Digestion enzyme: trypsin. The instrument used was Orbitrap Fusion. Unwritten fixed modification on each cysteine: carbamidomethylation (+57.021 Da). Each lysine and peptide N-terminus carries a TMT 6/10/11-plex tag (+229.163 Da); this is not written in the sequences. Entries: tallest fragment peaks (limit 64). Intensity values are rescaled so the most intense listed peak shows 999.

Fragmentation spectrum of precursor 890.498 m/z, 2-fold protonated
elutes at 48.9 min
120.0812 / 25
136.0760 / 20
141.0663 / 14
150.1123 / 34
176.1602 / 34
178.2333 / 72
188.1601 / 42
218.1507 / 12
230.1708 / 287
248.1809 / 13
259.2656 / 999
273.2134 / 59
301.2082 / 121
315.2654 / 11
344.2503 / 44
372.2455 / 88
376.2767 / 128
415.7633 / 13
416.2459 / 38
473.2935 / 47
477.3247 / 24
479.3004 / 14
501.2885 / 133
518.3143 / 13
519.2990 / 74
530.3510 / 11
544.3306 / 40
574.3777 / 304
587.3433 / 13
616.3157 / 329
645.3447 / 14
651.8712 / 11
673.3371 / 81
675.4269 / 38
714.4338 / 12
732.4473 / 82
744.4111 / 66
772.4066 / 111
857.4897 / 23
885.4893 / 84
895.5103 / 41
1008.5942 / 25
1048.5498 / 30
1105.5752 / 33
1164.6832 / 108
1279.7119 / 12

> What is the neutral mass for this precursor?
The value is 1778.981 Da, the product of (m/z − 1.00728) and 2.

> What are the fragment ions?
y1 +K (376.2767); y2 +T (477.3247); y3 +P (574.3777); y4 +T (675.4269); y5 +G (732.4473); y6 +Y (895.5103); y7 +L (1008.5942); y9 +GV (1164.6832); y10 +N(deam) (1279.7119); b1 +A (301.2082); b2 +A (372.2455); b3 +E (501.2885); b4 +N(deam) (616.3157); b5 +G (673.3371); b6 +V (772.4066); b7 +L (885.4893); b8 +Y (1048.5498); b9 +G (1105.5752); y5-H2O (714.4338); a1 (273.2134); a2 (344.2503); a3 (473.2935); a5 (645.3447); a6 (744.4111); a7 (857.4897); immonium Y (136.0760); whole tag (230.1708)

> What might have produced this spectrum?
* AAEN(deam)GVLYGTPTK	99%

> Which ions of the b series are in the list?
b1, b2, b3, b4, b5, b6, b7, b8 and b9.

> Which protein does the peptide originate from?
Glutamate-1-semialdehyde 2,1-aminomutase 2 (gsaB, P71084), residues 80 to 92.